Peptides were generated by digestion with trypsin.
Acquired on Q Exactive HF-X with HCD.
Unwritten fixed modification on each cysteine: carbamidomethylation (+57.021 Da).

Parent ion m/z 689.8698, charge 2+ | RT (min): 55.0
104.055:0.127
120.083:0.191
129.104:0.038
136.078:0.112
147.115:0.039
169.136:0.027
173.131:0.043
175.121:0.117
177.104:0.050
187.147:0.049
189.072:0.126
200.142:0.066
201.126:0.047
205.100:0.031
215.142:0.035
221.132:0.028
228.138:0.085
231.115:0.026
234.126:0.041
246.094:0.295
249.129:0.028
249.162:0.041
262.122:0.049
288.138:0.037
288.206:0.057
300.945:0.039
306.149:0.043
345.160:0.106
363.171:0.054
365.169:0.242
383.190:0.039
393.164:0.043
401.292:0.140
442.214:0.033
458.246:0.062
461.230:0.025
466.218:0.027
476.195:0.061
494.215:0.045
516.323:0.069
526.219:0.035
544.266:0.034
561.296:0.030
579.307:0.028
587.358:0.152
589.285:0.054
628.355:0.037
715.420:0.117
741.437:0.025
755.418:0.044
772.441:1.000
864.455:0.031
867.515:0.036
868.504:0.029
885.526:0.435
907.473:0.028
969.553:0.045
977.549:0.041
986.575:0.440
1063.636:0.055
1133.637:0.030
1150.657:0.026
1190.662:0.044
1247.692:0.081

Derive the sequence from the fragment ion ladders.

A neutral mass of 1377.725 Da follows from the precursor at m/z 689.8698 with charge 2+.

For the y series, read from the C-terminus and start from water plus a proton (19.018):
y1 175.121: +156.103 = R
y2 288.206: +113.085 = L/I
y3 401.292: +113.086 = L/I
y4 516.323: +115.031 = D
y5 587.358: +71.035 = A
y6 715.420: +128.062 = Q
y7 772.441: +57.021 = G
y8 885.526: +113.085 = L/I
y9 986.575: +101.049 = T
y10 1133.637: +147.062 = F
y11 1190.662: +57.025 = G
y12 1247.692: +57.030 = G
How far from the last y ion to MH+? 131.04 = M

b ions: N-terminus first, starting mass one proton (1.007):
b2 189.072: +188.065 = possibly G + M, or S + T
b3 246.094: +57.022 = G
b4 393.164: +147.070 = F
b5 494.215: +101.051 = T

The matching sequence is MGGFTLGQADILR, which has a calculated mass of 1377.707 Da. Note that the steps do not separate L from I.

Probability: 0.99
Ions assigned: 772.441 y7, 986.575 y9, 885.526 y8, 246.094 b3, 365.169 a4, 120.083 imm. F, 587.358 y5, 401.292 y3, 104.055 imm. M, 189.072 b2, 715.420 y6, 175.121 y1, 1247.692 y12, 516.323 y4, 288.206 y2, 589.285 b6-H2O, 363.171 internal GGFT, 177.104 internal GF-CO, 262.122 internal GGF, 187.147 internal TL-CO, 494.215 b5, 969.553 y9-NH3, 1190.662 y11, 755.418 y7-NH3, 393.164 b4, 306.149 internal GFT, 288.138 internal GFT-H2O, 867.515 y8-H2O, 215.142 internal TL, 205.100 internal GF, 1133.637 y10, 868.504 y8-NH3, 466.218 a5